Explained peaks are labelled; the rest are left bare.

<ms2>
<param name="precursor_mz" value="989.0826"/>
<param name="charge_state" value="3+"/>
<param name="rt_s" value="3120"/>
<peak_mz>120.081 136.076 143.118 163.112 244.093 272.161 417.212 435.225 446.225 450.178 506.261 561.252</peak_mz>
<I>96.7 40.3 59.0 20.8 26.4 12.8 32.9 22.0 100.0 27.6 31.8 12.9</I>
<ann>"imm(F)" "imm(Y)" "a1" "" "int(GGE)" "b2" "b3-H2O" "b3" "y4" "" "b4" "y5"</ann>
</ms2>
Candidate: (cam)-LTYAYFMGGEAGDAFDGFDFGDDPSDK (tentative, 40%)
Measured neutral mass: 2964.226 Da

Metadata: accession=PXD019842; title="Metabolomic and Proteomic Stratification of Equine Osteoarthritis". The sample analysed here came from Equus caballus. Conditions of this sample: material: synovial fluid; extract: native (no depletion). The digestion used trypsin. Measured on Q Exactive.